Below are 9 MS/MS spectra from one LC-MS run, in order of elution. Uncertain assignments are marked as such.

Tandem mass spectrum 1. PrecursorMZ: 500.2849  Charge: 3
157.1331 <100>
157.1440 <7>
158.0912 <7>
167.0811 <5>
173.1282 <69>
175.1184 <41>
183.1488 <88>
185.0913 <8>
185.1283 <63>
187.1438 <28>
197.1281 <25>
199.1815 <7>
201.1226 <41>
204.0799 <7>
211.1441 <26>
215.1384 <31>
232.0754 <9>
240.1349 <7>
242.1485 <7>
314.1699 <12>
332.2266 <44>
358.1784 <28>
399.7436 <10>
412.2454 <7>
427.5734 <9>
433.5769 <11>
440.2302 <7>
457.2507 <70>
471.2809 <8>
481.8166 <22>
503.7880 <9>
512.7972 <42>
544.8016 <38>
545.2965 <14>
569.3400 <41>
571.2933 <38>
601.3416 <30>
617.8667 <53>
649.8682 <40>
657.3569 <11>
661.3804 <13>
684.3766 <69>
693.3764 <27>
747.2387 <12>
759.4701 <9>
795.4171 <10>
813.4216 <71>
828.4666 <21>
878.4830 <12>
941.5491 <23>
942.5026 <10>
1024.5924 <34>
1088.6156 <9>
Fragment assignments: {"a2": 173.13, "b2": 201.12, "y3": 332.23, "int PIM(ox)": 358.18, "y11³⁺": 433.58, "y8²⁺": 471.28, "y9-CH4SO²⁺": 512.80, "y9²⁺": 544.80, "y10-CH4SO²⁺": 569.34, "y10²⁺": 601.34, "y11-CH4SO²⁺": 617.87, "y11²⁺": 649.87, "y12-CH4SO²⁺": 661.38, "y12-H2O²⁺": 684.38, "y12²⁺": 693.38, "y7": 828.47, "y8": 941.55, "y9-CH4SO": 1024.59}
Sequence: ISPIM(ox)IQRPDGKK, fair
Neutral mass: 1497.833 Da

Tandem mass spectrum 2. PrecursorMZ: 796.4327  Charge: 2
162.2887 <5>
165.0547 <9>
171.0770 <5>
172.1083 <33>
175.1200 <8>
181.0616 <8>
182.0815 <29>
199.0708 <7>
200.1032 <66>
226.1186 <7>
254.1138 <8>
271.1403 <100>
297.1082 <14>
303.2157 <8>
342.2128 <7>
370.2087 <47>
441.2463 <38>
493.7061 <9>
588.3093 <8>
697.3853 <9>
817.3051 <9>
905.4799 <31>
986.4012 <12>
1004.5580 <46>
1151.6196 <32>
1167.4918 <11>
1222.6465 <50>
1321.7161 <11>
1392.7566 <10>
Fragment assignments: {"a2": 172.11, "b2": 200.10, "b3": 271.14, "y2": 303.22, "a4": 342.21, "b4": 370.21, "b5": 441.25, "b6": 588.31, "y8": 905.48, "y9": 1004.56, "y10": 1151.62, "y11": 1222.65, "y12": 1321.72, "y13": 1392.76}
Sequence: (cam)-AAAVAFVTNTASQRK, fair
Neutral mass: 1590.851 Da

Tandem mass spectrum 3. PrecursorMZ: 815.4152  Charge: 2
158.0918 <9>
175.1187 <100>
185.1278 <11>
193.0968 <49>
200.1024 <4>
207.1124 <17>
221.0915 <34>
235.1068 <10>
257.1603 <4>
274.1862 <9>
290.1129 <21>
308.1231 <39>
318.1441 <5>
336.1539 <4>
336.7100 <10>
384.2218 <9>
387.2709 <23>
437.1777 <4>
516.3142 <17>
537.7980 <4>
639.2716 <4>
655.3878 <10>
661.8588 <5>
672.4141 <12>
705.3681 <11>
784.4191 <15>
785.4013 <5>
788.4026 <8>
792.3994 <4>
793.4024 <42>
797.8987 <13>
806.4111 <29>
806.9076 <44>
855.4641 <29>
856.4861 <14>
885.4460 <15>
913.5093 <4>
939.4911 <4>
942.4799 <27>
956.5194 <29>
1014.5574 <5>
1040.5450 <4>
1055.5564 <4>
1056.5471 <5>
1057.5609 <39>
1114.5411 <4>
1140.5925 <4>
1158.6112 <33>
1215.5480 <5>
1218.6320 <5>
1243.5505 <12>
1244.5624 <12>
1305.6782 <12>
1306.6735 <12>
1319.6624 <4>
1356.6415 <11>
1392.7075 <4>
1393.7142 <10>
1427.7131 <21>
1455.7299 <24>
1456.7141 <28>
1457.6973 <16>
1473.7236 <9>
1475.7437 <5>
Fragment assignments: {"y1-NH3": 158.09, "y1": 175.12, "a2": 193.10, "int SF-CO": 207.11, "b2": 221.09, "int SF": 235.11, "y2-NH3": 257.16, "y2": 274.19, "b3-H2O": 290.11, "b3": 308.12, "int SFT-H2O": 318.14, "int SFT": 336.15, "y3": 387.27, "b4-H2O": 437.18, "y4": 516.31, "y9²⁺": 537.80, "b6-H2O": 639.27, "y5-NH3": 655.39, "y11²⁺": 661.86, "y5": 672.41, "y12²⁺": 705.37, "precursor-H2O²⁺": 806.41, "precursor-NH3²⁺": 806.91, "y7-NH3": 855.46, "y8-NH3": 956.52, "y9-NH3": 1057.56, "y10-NH3": 1158.61, "b11": 1243.55, "b11+i": 1244.56, "y11-NH3": 1305.68, "y11-NH3+i": 1306.67, "b12": 1356.64, "y12-NH3": 1392.71}
Sequence: GYSFTTTAEREIVR, good
Neutral mass: 1628.816 Da

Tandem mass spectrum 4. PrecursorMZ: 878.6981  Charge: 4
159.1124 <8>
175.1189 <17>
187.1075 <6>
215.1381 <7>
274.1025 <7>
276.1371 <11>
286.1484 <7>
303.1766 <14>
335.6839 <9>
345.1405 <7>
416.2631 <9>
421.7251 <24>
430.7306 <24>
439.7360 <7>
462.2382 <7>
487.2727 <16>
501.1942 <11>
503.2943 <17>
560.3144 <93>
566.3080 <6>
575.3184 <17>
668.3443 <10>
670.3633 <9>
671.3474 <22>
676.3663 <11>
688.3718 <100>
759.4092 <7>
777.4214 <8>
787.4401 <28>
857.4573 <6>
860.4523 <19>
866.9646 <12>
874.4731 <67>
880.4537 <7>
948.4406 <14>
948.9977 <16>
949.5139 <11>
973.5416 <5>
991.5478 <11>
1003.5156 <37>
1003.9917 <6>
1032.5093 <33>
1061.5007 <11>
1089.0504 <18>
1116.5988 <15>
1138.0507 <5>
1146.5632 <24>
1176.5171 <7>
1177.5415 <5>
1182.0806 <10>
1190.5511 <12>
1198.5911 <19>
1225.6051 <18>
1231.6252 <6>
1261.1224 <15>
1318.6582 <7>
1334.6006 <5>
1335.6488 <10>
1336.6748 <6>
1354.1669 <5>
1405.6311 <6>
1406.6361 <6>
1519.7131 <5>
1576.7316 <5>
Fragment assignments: {"int SV-CO": 159.11, "y1": 175.12, "int SV": 187.11, "int LT": 215.14, "int SAD": 274.10, "y2-NH3": 286.15, "y2": 303.18, "y6-H2O²⁺": 335.68, "int ASAD": 345.14, "y3": 416.26, "y4": 503.29, "y5": 560.31, "y6-H2O": 670.36, "y6-NH3": 671.35, "y6": 688.37, "y7": 787.44, "y8": 874.47, "y9": 1003.52, "b21-NH3²⁺": 1089.05, "y10": 1116.60, "b23²⁺": 1198.59, "y11": 1231.63, "y12": 1318.66, "b26-H2O²⁺": 1354.17}
Sequence: (cam)-MKSVLTTTIASADLGGRYPSSSDLESVQGSLQR, speculative; or MK(cam)SVLTTTIASADLGGRYPSSSDLESVQGSLQR, speculative; or MKSVLTTTIASAD(cam)LGGRYPSSSDLESVQGSLQR, speculative
These differ only in where the modification sits.
Neutral mass: 3510.763 Da

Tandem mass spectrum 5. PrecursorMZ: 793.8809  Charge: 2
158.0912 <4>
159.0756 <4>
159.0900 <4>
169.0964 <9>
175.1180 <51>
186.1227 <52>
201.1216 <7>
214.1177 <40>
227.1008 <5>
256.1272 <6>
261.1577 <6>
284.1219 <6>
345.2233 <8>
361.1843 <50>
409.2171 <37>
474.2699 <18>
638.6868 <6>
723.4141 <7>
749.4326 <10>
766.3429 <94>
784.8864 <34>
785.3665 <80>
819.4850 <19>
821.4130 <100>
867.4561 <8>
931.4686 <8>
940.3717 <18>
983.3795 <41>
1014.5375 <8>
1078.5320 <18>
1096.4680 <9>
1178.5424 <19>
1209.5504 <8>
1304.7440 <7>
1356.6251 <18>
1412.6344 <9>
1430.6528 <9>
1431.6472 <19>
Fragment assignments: {"y1-NH3": 158.09, "y1": 175.12, "a2": 186.12, "b2": 214.12, "int FL": 261.16, "b3": 361.18, "y3": 409.22, "b4": 474.27, "y7": 766.34, "precursor-NH3²⁺": 785.37, "b7": 821.41, "y9-NH3": 983.38, "y10-NH3": 1096.47, "b11": 1178.54, "y11-NH3": 1209.55, "b13": 1412.63}
Sequence: NVFLLPDGNGEFSR and a sodium ion in place of a proton (+21.982 Da), position not fixed by the fragments, tentative
Neutral mass: 1585.747 Da

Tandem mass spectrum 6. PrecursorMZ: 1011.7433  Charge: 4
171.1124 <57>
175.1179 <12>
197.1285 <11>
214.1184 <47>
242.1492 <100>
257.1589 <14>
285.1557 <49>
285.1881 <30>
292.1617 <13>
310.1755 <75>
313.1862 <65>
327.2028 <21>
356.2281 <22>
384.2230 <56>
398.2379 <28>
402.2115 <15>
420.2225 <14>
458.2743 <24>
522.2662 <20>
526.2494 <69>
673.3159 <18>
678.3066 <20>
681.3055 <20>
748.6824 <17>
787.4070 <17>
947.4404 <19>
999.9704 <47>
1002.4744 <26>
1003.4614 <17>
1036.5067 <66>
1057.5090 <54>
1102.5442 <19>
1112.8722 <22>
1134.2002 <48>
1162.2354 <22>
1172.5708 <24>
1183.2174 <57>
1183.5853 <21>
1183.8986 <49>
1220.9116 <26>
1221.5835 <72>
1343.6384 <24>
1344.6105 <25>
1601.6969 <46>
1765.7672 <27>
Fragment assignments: {"b2": 171.11, "y1": 175.12, "int AAA": 214.12, "b3": 242.15, "int NAV": 285.16, "b4": 313.19, "int AAAL": 327.20, "a5": 356.23, "b5": 384.22, "y4-CH4SO": 458.27, "y4": 522.27, "y18²⁺": 999.97, "b22-H2O²⁺": 1172.57}
Sequence: AVAAALFNDPNAVEYRNLDSTERFTALNGGEVDM(ox)LSR picked at isotope +1, tentative
Neutral mass: 4042.944 Da (M+1 peak)

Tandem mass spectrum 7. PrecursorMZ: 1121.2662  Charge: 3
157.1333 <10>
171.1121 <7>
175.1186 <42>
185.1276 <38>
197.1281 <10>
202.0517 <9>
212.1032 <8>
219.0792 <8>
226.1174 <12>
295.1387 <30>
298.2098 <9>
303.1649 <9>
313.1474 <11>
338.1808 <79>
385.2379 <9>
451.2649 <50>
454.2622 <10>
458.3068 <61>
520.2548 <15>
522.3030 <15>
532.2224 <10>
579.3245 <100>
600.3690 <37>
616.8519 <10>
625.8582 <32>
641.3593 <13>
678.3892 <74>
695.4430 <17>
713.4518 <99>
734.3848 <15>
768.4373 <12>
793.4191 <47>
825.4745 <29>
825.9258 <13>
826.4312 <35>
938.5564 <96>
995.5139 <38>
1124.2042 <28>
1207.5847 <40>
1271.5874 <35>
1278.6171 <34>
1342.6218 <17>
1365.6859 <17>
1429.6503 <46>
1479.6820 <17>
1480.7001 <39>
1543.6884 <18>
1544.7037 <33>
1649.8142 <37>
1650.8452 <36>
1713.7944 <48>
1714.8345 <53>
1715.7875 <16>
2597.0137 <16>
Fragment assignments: no ion series assigned
Sequence: no reliable match
Neutral mass: 3360.777 Da

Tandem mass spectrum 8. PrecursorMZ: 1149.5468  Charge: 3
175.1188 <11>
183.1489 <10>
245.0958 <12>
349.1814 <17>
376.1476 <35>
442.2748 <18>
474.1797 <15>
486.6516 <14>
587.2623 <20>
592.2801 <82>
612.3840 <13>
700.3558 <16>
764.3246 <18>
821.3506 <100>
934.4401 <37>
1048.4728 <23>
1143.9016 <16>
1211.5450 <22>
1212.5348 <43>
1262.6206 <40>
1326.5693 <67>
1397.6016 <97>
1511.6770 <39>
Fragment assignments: {"y1": 175.12, "y3": 349.18, "int PYD": 376.15, "b5": 587.26, "y5": 592.28, "b6": 700.36, "y7": 764.32, "y8": 821.35, "y9": 934.44, "y10": 1048.47, "y11": 1211.55, "b11": 1262.62, "y12": 1326.57, "y13": 1397.60}
Sequence: VTNEE(me)IGFEKTPYDVSLIADYNIGGDGWSSR, speculative; or VTNE(me)EIGFEKTPYDVSLIADYNIGGDGWSSR, speculative
These differ only in where the modification sits.
Neutral mass: 3445.619 Da

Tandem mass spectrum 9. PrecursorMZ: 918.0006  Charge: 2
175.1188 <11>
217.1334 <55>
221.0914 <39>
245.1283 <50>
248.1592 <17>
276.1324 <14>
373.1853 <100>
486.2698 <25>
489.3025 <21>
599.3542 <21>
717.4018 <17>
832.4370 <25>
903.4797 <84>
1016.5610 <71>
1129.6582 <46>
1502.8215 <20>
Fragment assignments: no ion series assigned
Sequence: unassigned
Neutral mass: 1833.987 Da

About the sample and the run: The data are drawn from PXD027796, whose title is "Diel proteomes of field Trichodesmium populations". Field populations of the nitrogen-fixing cyanobacterium Trichodesmium were sampled over a diel cycle in the subtropical Atlantic to follow day-night oscillations of the proteome. Colonies were collected in biological triplicate at several time points, and the study asks how photosynthesis and nitrogen fixation can occur together during the day. Experimental condition: organism: Trichodesmium; material: colonies of mixed morphology; setting: open ocean surface, subtropical Atlantic; extract: SDS protein extract, tryptic digest. The protein sample was treated with trypsin for digestion. Source instrument: Q Exactive HF.